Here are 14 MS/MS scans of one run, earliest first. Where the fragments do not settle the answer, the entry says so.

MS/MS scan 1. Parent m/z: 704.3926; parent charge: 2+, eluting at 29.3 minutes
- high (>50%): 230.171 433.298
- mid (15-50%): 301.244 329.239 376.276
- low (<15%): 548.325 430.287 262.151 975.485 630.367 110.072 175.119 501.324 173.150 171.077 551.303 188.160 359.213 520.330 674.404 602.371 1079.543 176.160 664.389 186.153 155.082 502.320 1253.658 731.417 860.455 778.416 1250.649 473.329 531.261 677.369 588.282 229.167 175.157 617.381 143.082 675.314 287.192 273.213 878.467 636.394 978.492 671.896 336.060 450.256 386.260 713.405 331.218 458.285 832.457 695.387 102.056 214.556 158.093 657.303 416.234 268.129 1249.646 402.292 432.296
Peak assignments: 230.171 = cleaved tag | 433.298 = y2 | 301.244 = a1 | 329.239 = b1 | 376.276 = y1 | 548.325 = y3 | 430.287 = b2 | 975.485 = b7 | 630.367 = b4 | 501.324 = b3 | 602.371 = a4 | 1079.543 = y8 | 731.417 = b5 | 860.455 = b6 | 778.416 = y5 | 473.329 = a3 | 677.369 = y4 | 978.492 = y7 | 713.405 = b5-H2O | 832.457 = a6 | 695.387 = precursor-H2O^2 | 102.056 = Imm-E | 402.292 = a2
Putative IDs:
- (tmt)-VTAETEN(deam)GK(tmt): very strong
PTMs: a TMT 6/10/11-plex tag on the N-terminus, deamidation on N7 and a TMT 6/10/11-plex tag on K9 | Mass error: +3.4 ppm

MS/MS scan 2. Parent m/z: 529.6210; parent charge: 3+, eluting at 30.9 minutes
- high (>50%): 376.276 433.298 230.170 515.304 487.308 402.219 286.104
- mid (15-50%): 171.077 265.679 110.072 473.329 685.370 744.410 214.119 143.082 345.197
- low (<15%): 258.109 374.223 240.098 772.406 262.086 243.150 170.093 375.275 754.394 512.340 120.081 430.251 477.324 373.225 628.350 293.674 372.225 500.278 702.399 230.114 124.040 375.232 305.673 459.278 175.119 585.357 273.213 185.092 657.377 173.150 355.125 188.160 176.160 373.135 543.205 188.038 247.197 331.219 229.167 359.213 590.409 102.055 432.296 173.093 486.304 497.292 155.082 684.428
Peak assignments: 376.276 = y1 | 433.298 = y2 | 230.170 = cleaved tag | 515.304 = b3 | 487.308 = a3 | 402.219 = b2 | 286.104 = P(ox)GD internal | 171.077 = P(ox)G internal | 265.679 = y3^2 | 685.370 = b5 | 744.410 = a6 | 143.082 = P(ox)G-CO internal | 345.197 = b1 | 258.109 = P(ox)GS internal | 374.223 = a2 | 240.098 = P(ox)GS-H2O internal | 772.406 = b6 | 754.394 = b6-H2O | 512.340 = y3-H2O | 628.350 = b4 | 702.399 = y5 | 657.377 = a5 | 373.135 = SP(ox)GD internal | 543.205 = P(ox)GSP(ox)GD internal | 497.292 = b3-H2O | 155.082 = PG internal
Putative IDs:
- (tmt)-DGIP(ox)GSP(ox)GDPGK(tmt): moderate

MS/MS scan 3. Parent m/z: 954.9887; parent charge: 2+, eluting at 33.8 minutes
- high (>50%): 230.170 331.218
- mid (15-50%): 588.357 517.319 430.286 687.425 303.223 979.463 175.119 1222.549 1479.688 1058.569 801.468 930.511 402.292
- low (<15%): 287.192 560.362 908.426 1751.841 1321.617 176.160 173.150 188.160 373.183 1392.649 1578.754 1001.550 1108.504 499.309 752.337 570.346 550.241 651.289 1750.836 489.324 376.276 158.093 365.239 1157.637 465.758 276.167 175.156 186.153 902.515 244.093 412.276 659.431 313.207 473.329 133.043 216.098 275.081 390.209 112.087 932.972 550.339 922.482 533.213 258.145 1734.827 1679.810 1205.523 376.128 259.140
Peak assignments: 230.170 = cleaved tag | 331.218 = b1 | 588.357 = b4 | 517.319 = b3 | 430.286 = b2 | 687.425 = b5 | 303.223 = a1 | 979.463 = y9 | 175.119 = y1 | 1222.549 = y11 | 1479.688 = y14 | 1058.569 = b9 | 801.468 = b6 | 930.511 = b7 | 402.292 = a2 | 560.362 = a4 | 908.426 = y8 | 1321.617 = y12 | 373.183 = y3-NH3 | 1392.649 = y13 | 1578.754 = y15 | 1001.550 = b8 | 1108.504 = y10 | 499.309 = b3-H2O | 752.337 = y6 | 570.346 = b4-H2O | 550.241 = y4 | 651.289 = y5 | 489.324 = a3 | 158.093 = y1-NH3 | 1157.637 = b10 | 276.167 = y2 | 902.515 = a7 | 244.093 = NE internal | 412.276 = b2-H2O | 659.431 = a5 | 133.043 = Imm-C(cam) | 216.098 = NT internal | 275.081 = C(cam)N internal | 390.209 = y3 | 112.087 = Imm-R-NH3 | 533.213 = y4-NH3 | 258.145 = VSA internal | 1205.523 = y11-NH3 | 376.128 = TC(cam)N internal | 259.140 = y2-NH3
Putative IDs:
- (tmt)-TVSAVNEAGVTTC(cam)NTR: very strong
PTMs: a TMT 6/10/11-plex tag on the N-terminus and carbamidomethylation on C13 | Mass error: +2.9 ppm | Specificity: one end was not made by the enzyme

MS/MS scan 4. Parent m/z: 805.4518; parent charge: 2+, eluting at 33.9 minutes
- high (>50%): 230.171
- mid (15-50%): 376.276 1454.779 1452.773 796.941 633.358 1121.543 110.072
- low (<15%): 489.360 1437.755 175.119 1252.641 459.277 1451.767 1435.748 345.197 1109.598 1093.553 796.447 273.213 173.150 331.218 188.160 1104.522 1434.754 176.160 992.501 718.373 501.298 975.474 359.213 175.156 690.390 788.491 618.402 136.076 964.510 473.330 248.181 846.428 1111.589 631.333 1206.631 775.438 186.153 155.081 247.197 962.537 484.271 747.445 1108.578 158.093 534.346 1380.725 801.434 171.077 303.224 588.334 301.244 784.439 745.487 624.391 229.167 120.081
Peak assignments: 230.171 = cleaved tag | 376.276 = y1 | 796.941 = precursor-NH3^2 | 633.358 = y8^2 | 1121.543 = b7 | 489.360 = y2 | 345.197 = b1 | 1109.598 = y7 | 1093.553 = a7 | 796.447 = precursor-H2O^2 | 1104.522 = b7-NH3 | 992.501 = b6 | 718.373 = b4-NH3 | 501.298 = b2 | 975.474 = b6-NH3 | 618.402 = y3 | 964.510 = a6 | 846.428 = b5-NH3 | 962.537 = y6 | 484.271 = b2-NH3 | 747.445 = y4 | 120.081 = Imm-F
Putative IDs:
- (tmt)-DRFSQEEIK(tmt): very strong
PTMs: a TMT 6/10/11-plex tag on the N-terminus and a TMT 6/10/11-plex tag on K9 | Mass error: +0.8 ppm | Specificity: one end was not made by the enzyme

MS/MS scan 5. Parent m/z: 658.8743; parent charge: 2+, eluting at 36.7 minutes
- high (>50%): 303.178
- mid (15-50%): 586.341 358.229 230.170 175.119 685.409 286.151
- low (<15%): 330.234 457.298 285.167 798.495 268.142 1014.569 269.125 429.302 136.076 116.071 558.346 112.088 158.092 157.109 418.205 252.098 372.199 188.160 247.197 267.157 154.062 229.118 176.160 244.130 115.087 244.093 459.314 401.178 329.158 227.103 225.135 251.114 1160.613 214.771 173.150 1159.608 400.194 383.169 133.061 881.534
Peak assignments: 303.178 = y2 | 586.341 = b3 | 358.229 = b1 | 230.170 = cleaved tag | 175.119 = y1 | 685.409 = b4 | 286.151 = y2-NH3 | 330.234 = a1 | 457.298 = b2 | 285.167 = y2-H2O | 798.495 = b5 | 1014.569 = b7 | 429.302 = a2 | 558.346 = a3 | 112.088 = Imm-R-NH3 | 158.092 = y1-NH3 | 157.109 = y1-H2O | 418.205 = y3 | 229.118 = VE internal | 244.093 = N(deam)Q internal | 401.178 = y3-NH3 | 400.194 = y3-H2O | 881.534 = b6-H2O
Putative IDs:
- (tmt)-QVEVLTN(deam)QR: very strong
PTMs: a TMT 6/10/11-plex tag on the N-terminus and deamidation on N7 | Mass error: +3.2 ppm

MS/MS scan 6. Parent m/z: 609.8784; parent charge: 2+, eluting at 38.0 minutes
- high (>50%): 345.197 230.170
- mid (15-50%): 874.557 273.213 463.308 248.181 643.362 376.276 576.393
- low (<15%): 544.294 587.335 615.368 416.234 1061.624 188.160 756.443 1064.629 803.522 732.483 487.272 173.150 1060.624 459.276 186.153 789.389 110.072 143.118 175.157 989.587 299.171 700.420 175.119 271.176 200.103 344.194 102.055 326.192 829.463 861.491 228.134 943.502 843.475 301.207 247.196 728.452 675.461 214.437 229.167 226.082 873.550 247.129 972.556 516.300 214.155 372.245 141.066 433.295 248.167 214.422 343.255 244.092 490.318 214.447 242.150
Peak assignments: 345.197 = b1 | 230.170 = cleaved tag | 874.557 = y7 | 463.308 = y2 | 643.362 = b5 | 376.276 = y1 | 576.393 = y3 | 544.294 = b4 | 615.368 = a5 | 416.234 = b2 | 756.443 = b6 | 803.522 = y6 | 732.483 = y5 | 487.272 = b3 | 459.276 = a3 | 299.171 = AAGV internal | 200.103 = AAG internal | 228.134 = AGV internal | 843.475 = b7 | 728.452 = a6 | 675.461 = y4 | 516.300 = a4
Putative IDs:
- (tmt)-N(deam)AAGVISK(tmt): very strong
PTMs: a TMT 6/10/11-plex tag on the N-terminus, deamidation on N1 and a TMT 6/10/11-plex tag on K8 | Mass error: +3.0 ppm

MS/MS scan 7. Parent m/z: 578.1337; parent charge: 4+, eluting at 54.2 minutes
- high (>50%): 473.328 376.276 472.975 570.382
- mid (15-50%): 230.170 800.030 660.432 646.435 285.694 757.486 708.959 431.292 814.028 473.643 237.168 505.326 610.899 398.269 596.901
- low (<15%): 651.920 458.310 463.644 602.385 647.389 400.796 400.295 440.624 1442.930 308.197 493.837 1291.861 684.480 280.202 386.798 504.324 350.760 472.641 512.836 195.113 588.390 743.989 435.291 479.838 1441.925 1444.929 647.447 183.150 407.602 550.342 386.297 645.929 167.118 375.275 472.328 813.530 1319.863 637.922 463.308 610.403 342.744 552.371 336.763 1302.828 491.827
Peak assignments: 473.328 = y2 | 376.276 = y1 | 472.975 = b9^3 | 570.382 = y3 | 230.170 = cleaved tag | 660.432 = b8^2 | 285.694 = y3^2 | 757.486 = b10^2 | 708.959 = b9^2 | 814.028 = b11^2 | 237.168 = y2^2 | 505.326 = b10^3 | 610.899 = b7^2 | 651.920 = b8-NH3^2 | 602.385 = b7-NH3^2 | 440.624 = b8^3 | 308.197 = PPL internal | 1291.861 = a8 | 684.480 = b2 | 504.324 = b5-NH3^2 | 512.836 = b5^2 | 195.113 = PP internal | 407.602 = b7^3 | 167.118 = PP-CO internal | 1319.863 = b8 | 342.744 = b2^2 | 552.371 = y3-H2O | 1302.828 = b8-NH3
Putative IDs:
- (tmt)-PK(tmt)PSRPVVPPLIPPK(tmt): very strong
PTMs: a TMT 6/10/11-plex tag on the N-terminus, a TMT 6/10/11-plex tag on K2 and a TMT 6/10/11-plex tag on K15 | Mass error: +3.9 ppm

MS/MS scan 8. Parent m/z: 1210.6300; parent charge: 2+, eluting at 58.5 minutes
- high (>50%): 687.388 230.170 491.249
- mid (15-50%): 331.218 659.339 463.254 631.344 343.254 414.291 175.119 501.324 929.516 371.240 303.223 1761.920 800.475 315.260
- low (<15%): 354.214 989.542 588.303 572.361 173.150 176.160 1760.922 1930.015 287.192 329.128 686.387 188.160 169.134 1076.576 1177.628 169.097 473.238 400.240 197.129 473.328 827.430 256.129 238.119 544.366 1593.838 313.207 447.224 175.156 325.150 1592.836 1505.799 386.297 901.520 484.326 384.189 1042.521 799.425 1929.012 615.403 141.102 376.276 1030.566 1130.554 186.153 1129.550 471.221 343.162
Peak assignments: 230.170 = cleaved tag | 491.249 = b2 | 331.218 = b1 | 659.339 = b4 | 463.254 = a2 | 631.344 = a4 | 175.119 = y1 | 371.240 = y3 | 303.223 = a1 | 1761.920 = y18 isotope | 354.214 = y3-NH3 | 989.542 = y9 | 588.303 = b3 | 1760.922 = y18 | 1930.015 = y20 isotope | 329.128 = C(cam)PA internal | 1076.576 = y10 | 1177.628 = y11 | 473.238 = b2-H2O | 827.430 = b6 | 256.129 = PAS internal | 238.119 = PAS-H2O internal | 1593.838 = y16 isotope | 1592.836 = y16 | 1505.799 = y15 | 484.326 = y4 | 384.189 = PASGA internal | 1042.521 = b9 | 1929.012 = y20 | 1130.554 = b10 isotope | 1129.550 = b10 | 471.221 = PASGAS internal | 343.162 = SPSA internal
Putative IDs:
- (tmt)-TC(cam)PAPASGASLTSPSASYIPVR isolated at M+1: very strong
PTMs: a TMT 6/10/11-plex tag on the N-terminus and carbamidomethylation on C2

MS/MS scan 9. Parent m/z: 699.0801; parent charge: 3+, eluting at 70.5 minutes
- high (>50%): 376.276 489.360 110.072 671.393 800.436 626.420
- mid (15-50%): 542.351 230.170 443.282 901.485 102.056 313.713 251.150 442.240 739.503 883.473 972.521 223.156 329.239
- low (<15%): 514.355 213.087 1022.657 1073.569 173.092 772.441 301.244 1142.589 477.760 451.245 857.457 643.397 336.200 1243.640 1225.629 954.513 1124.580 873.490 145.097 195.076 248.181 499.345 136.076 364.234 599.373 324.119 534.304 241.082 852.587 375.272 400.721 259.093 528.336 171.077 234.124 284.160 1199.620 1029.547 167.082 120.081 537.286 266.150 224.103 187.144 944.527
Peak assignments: none
Putative IDs: no peptide assigned

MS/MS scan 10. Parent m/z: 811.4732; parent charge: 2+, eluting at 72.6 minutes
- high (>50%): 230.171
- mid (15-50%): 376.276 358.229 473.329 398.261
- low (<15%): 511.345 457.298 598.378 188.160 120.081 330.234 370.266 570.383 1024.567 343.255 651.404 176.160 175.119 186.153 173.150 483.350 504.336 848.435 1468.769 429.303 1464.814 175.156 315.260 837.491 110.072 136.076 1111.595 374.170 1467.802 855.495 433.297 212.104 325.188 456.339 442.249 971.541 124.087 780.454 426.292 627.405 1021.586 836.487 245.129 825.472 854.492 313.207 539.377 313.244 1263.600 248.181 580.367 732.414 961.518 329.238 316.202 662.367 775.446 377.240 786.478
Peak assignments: 230.171 = cleaved tag | 376.276 = y1 | 398.261 = b2 | 511.345 = b3 | 598.378 = b4 | 120.081 = Imm-F | 370.266 = a2 | 570.383 = a4 | 1024.567 = y6 | 651.404 = y3 | 483.350 = a3 | 504.336 = y2 | 1111.595 = y7 | 374.170 = PFE internal | 971.541 = b7 | 780.454 = y4 | 580.367 = b4-H2O
Putative IDs:
- (tmt)-PALSPFEFQK(tmt): very strong
PTMs: a TMT 6/10/11-plex tag on the N-terminus and a TMT 6/10/11-plex tag on K10 | Mass error: +2.3 ppm

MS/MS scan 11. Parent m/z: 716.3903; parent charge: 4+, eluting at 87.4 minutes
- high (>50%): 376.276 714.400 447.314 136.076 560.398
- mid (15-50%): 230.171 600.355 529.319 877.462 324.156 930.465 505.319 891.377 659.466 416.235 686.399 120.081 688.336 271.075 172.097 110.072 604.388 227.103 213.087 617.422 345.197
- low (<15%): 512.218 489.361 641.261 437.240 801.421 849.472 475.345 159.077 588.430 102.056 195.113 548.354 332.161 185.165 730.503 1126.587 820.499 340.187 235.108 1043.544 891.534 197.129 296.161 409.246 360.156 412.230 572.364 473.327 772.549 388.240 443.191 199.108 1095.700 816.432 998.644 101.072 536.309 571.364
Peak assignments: 376.276 = y1 | 714.400 = b5 | 447.314 = y2 | 136.076 = Imm-Y | 560.398 = y3 | 230.171 = cleaved tag | 600.355 = b4 | 529.319 = b3 | 877.462 = b6 | 324.156 = PPE internal | 659.466 = y4 | 416.235 = b2 | 120.081 = Imm-F | 227.103 = PE internal | 213.087 = DP internal | 345.197 = b1 | 437.240 = PPEI internal | 849.472 = a6 | 102.056 = Imm-E | 195.113 = PP internal | 548.354 = y8^2 | 340.187 = PEI internal | 572.364 = a4 | 772.549 = y5 | 388.240 = a2 | 199.108 = PE-CO internal | 1095.700 = y8 | 998.644 = y7 | 536.309 = PPEIV internal
Putative IDs:
- (tmt)-DALANYPNFTSVEDPPEIVLAK(tmt) isolated at M+1: moderate
- (tmt)-DALANYPN(deam)FTSVEDPPEIVLAK(tmt): very weak

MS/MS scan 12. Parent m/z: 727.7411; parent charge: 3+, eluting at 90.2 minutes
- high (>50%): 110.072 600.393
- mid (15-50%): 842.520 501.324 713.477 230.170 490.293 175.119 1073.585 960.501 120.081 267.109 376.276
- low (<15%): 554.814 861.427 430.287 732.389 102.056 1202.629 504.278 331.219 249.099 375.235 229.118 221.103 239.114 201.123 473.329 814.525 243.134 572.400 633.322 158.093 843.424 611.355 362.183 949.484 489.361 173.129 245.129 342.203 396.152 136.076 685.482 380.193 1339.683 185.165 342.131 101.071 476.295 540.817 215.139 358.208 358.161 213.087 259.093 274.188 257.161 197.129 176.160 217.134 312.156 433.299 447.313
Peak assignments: 110.072 = Imm-H | 600.393 = b4 | 842.520 = b6 | 501.324 = b3 | 713.477 = b5 | 230.170 = cleaved tag | 490.293 = b7^2 | 175.119 = y1 | 1073.585 = y9 | 960.501 = y8 | 267.109 = EH internal | 554.814 = b8^2 | 861.427 = y7 | 430.287 = b2 | 732.389 = y6 | 102.056 = Imm-E | 1202.629 = y10 | 504.278 = y4 | 331.219 = b1 | 249.099 = EH-H2O internal | 375.235 = y3 | 229.118 = VE internal | 239.114 = EH-CO internal | 201.123 = TV internal | 473.329 = a3 | 814.525 = a6 | 243.134 = LE internal | 572.400 = a4 | 633.322 = y5 | 158.093 = y1-NH3 | 843.424 = y7-H2O | 611.355 = b9^2 | 362.183 = LEH-H2O internal | 173.129 = TV-CO internal | 342.203 = VLE internal | 396.152 = EHQ(deam) internal | 685.482 = a5 | 380.193 = LEH internal | 1339.683 = y11 | 215.139 = LE-CO internal | 358.208 = y3-NH3 | 358.161 = EVE internal | 259.093 = EE internal | 274.188 = y2 | 257.161 = y2-NH3
Putative IDs:
- (tmt)-TVAVLEHQ(deam)LVEVEETVR: very strong
PTMs: a TMT 6/10/11-plex tag on the N-terminus and deamidation on Q8 | Mass error: +5.6 ppm

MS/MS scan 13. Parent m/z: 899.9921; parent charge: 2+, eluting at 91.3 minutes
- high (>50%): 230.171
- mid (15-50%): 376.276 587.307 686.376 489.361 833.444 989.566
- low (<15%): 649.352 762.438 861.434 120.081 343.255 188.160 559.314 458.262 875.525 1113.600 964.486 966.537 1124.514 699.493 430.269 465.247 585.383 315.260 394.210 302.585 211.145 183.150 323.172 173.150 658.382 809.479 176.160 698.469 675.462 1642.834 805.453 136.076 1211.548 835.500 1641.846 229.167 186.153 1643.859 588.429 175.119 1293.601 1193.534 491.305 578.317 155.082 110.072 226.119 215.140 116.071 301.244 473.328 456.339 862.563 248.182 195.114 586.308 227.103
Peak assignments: 230.171 = cleaved tag | 376.276 = y1 | 587.307 = b3 | 686.376 = b4 | 489.361 = y2 | 833.444 = b5 | 120.081 = Imm-F | 559.314 = a3 | 458.262 = b2 | 1113.600 = y7 | 964.486 = b6 | 966.537 = y6 | 1124.514 = b7 | 430.269 = a2 | 658.382 = a4 | 675.462 = y4 | 805.453 = a5 | 1211.548 = b8 | 835.500 = y5 | 588.429 = y3 | 1193.534 = b8-H2O
Putative IDs:
- (tmt)-PMEVFMC(cam)SVLK(tmt): very strong
PTMs: a TMT 6/10/11-plex tag on the N-terminus, carbamidomethylation on C7 and a TMT 6/10/11-plex tag on K11 | Mass error: +5.5 ppm

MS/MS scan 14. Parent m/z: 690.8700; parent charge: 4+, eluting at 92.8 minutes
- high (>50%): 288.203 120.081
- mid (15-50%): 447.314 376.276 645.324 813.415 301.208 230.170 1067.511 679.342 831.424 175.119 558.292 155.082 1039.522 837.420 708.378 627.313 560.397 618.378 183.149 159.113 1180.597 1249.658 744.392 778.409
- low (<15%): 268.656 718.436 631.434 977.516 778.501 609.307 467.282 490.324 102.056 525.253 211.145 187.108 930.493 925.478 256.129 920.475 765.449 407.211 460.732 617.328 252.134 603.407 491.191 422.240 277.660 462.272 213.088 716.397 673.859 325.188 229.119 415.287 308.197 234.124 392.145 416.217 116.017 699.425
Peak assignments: 288.203 = y2 | 120.081 = Imm-F | 645.324 = b4 | 813.415 = b6-H2O | 301.208 = b1 | 230.170 = cleaved tag | 679.342 = y5 | 831.424 = b6 | 175.119 = y1 | 558.292 = b3 | 155.082 = PG internal | 1039.522 = y8 | 627.313 = b4-H2O | 183.149 = PI-CO internal | 159.113 = SV-CO internal | 1249.658 = y10 | 744.392 = b5 | 778.409 = y6 | 102.056 = Imm-E | 211.145 = PI internal | 187.108 = SV internal | 930.493 = b7 | 925.478 = y7 | 256.129 = TPG internal | 617.328 = a4 | 252.134 = PGP internal | 422.240 = PPIN internal | 462.272 = PGPPI internal | 716.397 = a5 | 673.859 = y11^2 | 325.188 = PIN internal | 229.119 = LD internal | 308.197 = PPI internal | 392.145 = FED internal
Putative IDs:
- (tmt)-APC(cam)SVSVLDTPGPPINFVFEDIR isolated at M+1: strong
PTMs: a TMT 6/10/11-plex tag on the N-terminus and carbamidomethylation on C3

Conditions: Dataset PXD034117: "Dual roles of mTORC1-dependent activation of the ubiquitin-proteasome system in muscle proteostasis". This one is from Mus musculus. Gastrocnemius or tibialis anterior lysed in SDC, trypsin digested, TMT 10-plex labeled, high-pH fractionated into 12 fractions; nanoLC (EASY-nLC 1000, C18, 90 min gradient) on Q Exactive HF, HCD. Experimental condition: material: skeletal muscle. Protein digestion was performed with trypsin. Recorded on Q Exactive HF.